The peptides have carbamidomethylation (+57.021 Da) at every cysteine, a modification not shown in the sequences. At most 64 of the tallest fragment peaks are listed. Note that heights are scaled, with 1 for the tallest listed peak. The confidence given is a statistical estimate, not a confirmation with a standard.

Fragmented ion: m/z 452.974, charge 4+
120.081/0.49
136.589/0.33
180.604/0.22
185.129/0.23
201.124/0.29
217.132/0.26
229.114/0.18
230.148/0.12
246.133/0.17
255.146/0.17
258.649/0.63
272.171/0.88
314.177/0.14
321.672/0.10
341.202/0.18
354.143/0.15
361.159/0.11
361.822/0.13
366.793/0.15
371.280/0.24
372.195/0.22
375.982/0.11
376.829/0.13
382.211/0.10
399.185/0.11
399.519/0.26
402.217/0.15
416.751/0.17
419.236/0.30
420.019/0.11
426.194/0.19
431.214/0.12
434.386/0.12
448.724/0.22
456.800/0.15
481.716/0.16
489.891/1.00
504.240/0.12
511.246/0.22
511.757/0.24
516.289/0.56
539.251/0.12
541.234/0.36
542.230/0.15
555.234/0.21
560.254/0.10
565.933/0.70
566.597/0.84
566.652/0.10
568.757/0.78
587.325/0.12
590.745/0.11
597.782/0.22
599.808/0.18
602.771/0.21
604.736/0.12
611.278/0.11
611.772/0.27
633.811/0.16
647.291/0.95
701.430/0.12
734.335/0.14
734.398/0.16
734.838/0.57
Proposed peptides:
* IDIPSFDWPIAPFPR, carrying a potassium ion in place of a proton (+37.956 Da) at an undetermined site: 90%
Protein match: 4-aminobutyrate aminotransferase, mitochondrial (ABAT, P80404) | Protein positions: 236-250 | Taxon: Homo sapiens | Precursor neutral mass: 1807.867 Da
Ions assigned:
- y2+ +PR, 272.17
- y2++, 136.59
- y3+ +F, 419.24
- y4+ +P, 516.29
- y4++, 258.65
- y5+ +A, 587.33
- y9++, 568.76
- y12++ +PSF, 734.34
- b2+ +ID, 229.11
- y2-NH3+, 255.15
- y3-NH3+, 402.22
- y9-NH3++, 560.25
- a2+, 201.12
- prec-NH3++++, 448.72
- immonium F, 120.08

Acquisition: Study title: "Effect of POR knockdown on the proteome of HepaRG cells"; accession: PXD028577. Sampled organism(s): Homo sapiens. The sample: strain: HepaRG; material: differentiated HepaRG cells; genotype: vector control. Proteolytic enzyme: trypsin. Note that the instrument was 6550 iFunnel Q-TOF LC/MS.